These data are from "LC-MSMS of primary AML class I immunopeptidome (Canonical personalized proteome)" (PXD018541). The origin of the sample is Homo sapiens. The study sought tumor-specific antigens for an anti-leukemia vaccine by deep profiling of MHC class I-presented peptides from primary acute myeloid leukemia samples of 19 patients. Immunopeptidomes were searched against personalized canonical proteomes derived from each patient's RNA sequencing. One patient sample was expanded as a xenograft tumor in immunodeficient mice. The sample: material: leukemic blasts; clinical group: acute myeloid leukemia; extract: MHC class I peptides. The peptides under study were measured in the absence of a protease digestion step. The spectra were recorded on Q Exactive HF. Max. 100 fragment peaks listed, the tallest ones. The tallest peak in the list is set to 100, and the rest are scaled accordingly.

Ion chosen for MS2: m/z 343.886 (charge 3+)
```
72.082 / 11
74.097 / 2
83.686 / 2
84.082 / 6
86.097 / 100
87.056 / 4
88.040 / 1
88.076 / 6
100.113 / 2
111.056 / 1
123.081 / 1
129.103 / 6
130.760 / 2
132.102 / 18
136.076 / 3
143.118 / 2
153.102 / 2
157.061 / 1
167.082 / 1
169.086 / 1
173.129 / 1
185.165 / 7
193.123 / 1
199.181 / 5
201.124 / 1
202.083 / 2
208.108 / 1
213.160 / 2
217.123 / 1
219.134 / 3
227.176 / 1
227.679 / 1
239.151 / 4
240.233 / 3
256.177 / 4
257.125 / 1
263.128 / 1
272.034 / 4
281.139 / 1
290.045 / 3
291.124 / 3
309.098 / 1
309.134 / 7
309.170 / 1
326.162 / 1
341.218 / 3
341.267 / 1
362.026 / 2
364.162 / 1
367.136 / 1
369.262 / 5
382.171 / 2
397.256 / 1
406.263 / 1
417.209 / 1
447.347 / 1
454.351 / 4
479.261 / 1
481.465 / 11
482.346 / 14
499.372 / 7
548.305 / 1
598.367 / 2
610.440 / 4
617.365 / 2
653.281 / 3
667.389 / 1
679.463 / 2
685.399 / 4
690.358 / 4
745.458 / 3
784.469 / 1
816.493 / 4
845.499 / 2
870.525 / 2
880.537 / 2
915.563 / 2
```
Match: VRLLKNSSL (99%)
Chemical formula: C45H84N14O13; Monoisotopic mass: 1028.6342 Da; Bond coverage: 6 of 8; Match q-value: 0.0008; Protein's organism: Homo sapiens; Neutral mass: 1028.636 Da; Stretches of unproven order: V1-R2, N6-S7
Ions assigned: imm V 72.082, imm K-NH3 84.082, imm L/I 86.097, imm N 87.056, y1 132.102, internal LL-CO 199.181, y2-H2O 201.124, internal NS 202.083, y2 219.134, internal LL 227.176, b2-NH3 239.151, b2 256.177, a3 341.267, b3 369.262, b7-H2O 2+ 397.256, b7 2+ 406.263, internal KNSS 417.209, a4 454.351, b4 482.346, y5 548.305, b5 610.440, b8-H2O 880.537